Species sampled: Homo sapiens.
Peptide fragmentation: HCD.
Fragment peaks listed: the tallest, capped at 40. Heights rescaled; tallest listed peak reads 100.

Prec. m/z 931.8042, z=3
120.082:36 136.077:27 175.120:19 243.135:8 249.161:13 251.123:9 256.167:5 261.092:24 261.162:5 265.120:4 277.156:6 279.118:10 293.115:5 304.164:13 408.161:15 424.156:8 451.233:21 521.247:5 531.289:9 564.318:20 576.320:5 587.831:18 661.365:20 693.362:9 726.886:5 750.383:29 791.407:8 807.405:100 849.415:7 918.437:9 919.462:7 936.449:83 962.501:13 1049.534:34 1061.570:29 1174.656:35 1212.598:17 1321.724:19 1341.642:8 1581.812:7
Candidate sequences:
1. AAIETPHEIVLFMEYIEGGELFER | 99%
From protein: Myosin light chain kinase 2, skeletal/cardiac muscle (MYLK2, Q9H1R3); Position in protein: 347-370; Taxon: Homo sapiens; Order taken from the database: A1-I3, E4-E8
Marked peaks:
120.082 36 imm. F
136.077 27 imm. Y
175.120 19 y1
243.135 8 int(IE)
249.161 13 int(YI-28)
251.123 9 int(FM-28)
256.167 5 b3
261.092 24 int(ME)
261.162 5 int(LF)
265.120 4 int(EY-28)
277.156 6 int(YI)
279.118 10 int(FM)
293.115 5 int(EY)
304.164 13 y2
408.161 15 int(FME)
424.156 8 int(MEY)
451.233 21 y3
521.247 5 int(LFME)
531.289 9 b10^2
564.318 20 y4
576.320 5 int(PHEIV)
587.831 18 b11^2
661.365 20 b12^2
693.362 9 y5
726.886 5 b13^2
750.383 29 y6
791.407 8 b14^2
807.405 100 y7
849.415 7 b8
918.437 9 y8-18
919.462 7 unknown
936.449 83 y8
962.501 13 b9
1049.534 34 y9
1061.570 29 b10
1174.656 35 b11
1212.598 17 y10
1321.724 19 b12
1341.642 8 y11
1581.812 7 b14